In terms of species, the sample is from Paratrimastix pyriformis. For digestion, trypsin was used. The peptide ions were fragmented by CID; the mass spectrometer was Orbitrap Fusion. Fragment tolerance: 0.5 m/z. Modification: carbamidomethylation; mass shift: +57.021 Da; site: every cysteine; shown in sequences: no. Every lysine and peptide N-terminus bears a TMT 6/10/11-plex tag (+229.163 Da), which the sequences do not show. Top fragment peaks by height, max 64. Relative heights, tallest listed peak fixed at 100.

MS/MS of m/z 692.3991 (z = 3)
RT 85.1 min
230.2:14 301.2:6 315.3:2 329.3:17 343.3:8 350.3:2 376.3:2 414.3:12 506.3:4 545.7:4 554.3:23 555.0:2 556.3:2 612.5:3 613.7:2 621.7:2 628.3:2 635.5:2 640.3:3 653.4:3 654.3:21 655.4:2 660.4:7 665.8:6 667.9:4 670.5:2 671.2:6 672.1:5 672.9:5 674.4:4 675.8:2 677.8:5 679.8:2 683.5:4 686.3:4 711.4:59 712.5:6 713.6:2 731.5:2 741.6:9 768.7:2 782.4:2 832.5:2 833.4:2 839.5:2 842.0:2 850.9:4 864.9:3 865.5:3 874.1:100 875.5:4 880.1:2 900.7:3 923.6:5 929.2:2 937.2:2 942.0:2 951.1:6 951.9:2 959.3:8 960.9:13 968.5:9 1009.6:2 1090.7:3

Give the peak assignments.
741.6 is y7 | 554.3 is y10(2+) | 874.1 is y17(2+) | 329.3 is b1 | 654.3 is b4 | 968.5 is b8 | 667.9 is b11(2+) | 850.9 is b15(2+) | 900.7 is b16(2+) | 951.1 is b17(2+) | 301.2 is a1 | 711.4 is b5 or y14(2+) | 655.4 is b4 iso1

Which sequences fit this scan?
1) VPIDGAGEPIRPAPTVTR: 0.98